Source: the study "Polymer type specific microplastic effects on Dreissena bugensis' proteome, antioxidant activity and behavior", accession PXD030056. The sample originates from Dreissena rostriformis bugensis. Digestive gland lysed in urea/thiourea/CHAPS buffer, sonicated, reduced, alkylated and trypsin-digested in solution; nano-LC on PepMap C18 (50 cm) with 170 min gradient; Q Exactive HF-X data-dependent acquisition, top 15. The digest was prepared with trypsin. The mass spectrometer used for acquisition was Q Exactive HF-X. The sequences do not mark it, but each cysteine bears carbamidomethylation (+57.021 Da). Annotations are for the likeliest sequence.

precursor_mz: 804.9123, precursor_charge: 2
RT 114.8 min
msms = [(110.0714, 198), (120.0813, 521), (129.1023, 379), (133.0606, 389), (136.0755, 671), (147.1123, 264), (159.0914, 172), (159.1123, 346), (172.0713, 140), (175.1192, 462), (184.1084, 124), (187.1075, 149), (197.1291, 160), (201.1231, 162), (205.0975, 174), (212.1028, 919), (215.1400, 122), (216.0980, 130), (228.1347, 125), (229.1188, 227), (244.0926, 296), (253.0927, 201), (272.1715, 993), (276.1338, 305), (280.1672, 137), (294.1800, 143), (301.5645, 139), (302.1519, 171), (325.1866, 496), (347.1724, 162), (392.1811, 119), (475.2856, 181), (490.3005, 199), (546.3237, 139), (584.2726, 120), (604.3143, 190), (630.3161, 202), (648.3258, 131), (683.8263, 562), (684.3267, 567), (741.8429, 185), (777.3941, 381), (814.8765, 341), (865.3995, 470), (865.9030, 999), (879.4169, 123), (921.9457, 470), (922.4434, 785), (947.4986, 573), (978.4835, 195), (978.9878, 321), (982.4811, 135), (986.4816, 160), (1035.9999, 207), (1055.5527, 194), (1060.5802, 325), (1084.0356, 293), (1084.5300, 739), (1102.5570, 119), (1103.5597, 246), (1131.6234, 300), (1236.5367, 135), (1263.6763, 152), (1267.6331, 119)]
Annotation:
y1: 147.1123
y5: 475.2856
y6: 546.3237
y8: 777.3941
y10: 947.4986
y11: 1060.5802
y12: 1131.6234
b2: 205.0975
b3: 276.1338
b4: 347.1724
y1-H2O: 129.1023
Imm-F: 120.0813
Match: FGAAMALGIACAGTGLK
Reliability: 0.99
Calculated mass: 1607.8164 Da
Cleavages seen: 10 of 16
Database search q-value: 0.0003
Neutral mass: 1607.810 Da
Order not shown by the fragments: F1-G2, G8-I9, A10-C11, G13-L16